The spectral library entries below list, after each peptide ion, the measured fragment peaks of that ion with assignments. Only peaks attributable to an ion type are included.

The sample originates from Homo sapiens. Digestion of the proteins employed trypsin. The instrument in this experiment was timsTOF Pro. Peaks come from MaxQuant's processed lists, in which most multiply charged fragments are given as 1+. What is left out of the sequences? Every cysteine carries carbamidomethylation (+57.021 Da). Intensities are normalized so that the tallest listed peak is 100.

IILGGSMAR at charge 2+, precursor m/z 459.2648
360.1695 2 y3-NH3
464.2262 2 y4
504.2212 1 y5-NH3
521.2494 7 y5
560.2640 1 y6-H2O
561.2441 2 y6-NH3
578.2716 53 y6
674.3310 4 y7-NH3
691.3564 100 y7
804.4398 14 y8
Reliability: confident

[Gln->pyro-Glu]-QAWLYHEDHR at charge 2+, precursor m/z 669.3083
312.1735 11 y2
369.1514 3 b3
556.2488 7 y4
660.2935 5 precursor-H2O++
675.2919 2 y5-H2O
693.3078 16 y5
838.3735 5 y6-H2O
856.3681 3 y6
969.4612 5 y7
1337.6113 100 precursor
Reliability: fairly confident